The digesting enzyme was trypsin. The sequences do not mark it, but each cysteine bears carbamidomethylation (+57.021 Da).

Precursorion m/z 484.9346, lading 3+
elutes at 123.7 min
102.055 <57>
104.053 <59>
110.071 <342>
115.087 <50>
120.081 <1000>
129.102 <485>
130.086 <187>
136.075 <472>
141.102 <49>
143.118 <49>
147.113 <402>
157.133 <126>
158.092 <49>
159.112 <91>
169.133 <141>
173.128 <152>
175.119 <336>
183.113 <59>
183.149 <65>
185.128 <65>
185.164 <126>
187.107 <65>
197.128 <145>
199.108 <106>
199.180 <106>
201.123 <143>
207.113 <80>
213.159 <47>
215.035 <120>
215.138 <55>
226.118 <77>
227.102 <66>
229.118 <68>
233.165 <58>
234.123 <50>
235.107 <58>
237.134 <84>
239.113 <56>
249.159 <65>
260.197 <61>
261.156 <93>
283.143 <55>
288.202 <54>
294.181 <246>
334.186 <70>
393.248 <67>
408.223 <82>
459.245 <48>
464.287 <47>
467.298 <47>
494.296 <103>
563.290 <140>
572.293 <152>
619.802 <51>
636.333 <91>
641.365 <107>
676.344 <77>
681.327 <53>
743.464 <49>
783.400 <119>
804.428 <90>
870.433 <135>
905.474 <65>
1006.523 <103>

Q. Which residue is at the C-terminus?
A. Lysine, K.

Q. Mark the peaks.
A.
mz,ion
147.11,y1+
294.18,y2+
393.25,y3+
197.13,y3++
494.30,y4+
641.37,y5+
804.43,y6+
905.47,y7+
1006.52,y8+
572.29,y9++
129.10,y1-H2O+
130.09,y1-NH3+
563.29,y9-H2O++
183.15,a2+
173.13,int. TV-CO
183.11,int. TV-H2O
201.12,int. TV
237.13,int. VH
239.11,int. HT
334.19,int. PVH
110.07,Imm-H
120.08,Imm-F
136.08,Imm-Y

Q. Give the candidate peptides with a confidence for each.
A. LPVHTTYFTVFK (prob. 0.99)

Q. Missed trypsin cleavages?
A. No missed cleavages.

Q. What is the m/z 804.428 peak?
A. The peak at m/z 804.428 belongs to y6+, i.e. the last 6 residues (YFTVFK), charge 1+.

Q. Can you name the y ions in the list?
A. y1, y2, y3, y4, y5, y6, y7, y8 and y9.

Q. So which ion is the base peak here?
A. What appears at m/z 120.081 is Imm-F, namely the immonium ion of phenylalanine.